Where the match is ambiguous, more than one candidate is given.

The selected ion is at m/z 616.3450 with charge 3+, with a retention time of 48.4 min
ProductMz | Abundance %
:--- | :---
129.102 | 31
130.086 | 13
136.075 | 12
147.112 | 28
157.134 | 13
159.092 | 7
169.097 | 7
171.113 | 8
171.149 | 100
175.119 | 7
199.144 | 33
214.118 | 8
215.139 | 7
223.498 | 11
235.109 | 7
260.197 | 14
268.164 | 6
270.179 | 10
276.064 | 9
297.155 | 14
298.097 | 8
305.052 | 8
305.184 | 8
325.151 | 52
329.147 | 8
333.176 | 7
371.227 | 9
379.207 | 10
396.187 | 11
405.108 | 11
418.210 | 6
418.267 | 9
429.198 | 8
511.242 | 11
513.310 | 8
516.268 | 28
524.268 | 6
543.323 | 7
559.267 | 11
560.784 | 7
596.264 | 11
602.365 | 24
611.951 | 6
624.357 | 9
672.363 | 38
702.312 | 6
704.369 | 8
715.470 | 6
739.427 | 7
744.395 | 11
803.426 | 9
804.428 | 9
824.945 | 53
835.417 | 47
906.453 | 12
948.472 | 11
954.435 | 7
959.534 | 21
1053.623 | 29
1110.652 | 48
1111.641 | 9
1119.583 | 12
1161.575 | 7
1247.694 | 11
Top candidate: VVAAVC(cam)HGPAALVNVELK
Assignment confidence: highly likely
Could also be: n/a
PTMs: carbamidomethylation on C6; Theoretical neutral mass: 1846.0135 Da; Share of listed intensity explained: 41%; Backbone bonds with an ion: 8 of 17; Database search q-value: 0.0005; From protein: D-lactate dehydratase (SMACR_04729, A0A8S8ZJI7); Residues: 136-153; Observed mass: 1846.013 Da
Identified fragments:
129.10: y1-H2O
130.09: y1-NH3
147.11: y1
171.15: a2
199.14: b2
260.20: y2
270.18: b3
297.16: internal GPAA
371.23: y3-H2O
624.36: y12++
704.37: y13++
824.95: y16++
1053.62: y10
1110.65: y11
1247.69: y12
Further peaks fit a co-eluting peptide: IC(cam)DEIAIIASK (2+, m/z 616.83): y3 305.18, y4 418.27, b6 702.31, y7 715.47, y9 959.53

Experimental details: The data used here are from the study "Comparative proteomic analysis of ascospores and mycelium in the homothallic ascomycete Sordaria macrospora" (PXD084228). The sample was prepared from Sordaria macrospora. Sample conditions: genotype: wild type; medium: SWG medium. Protease used: trypsin. Measured on Q Exactive HF (HCD).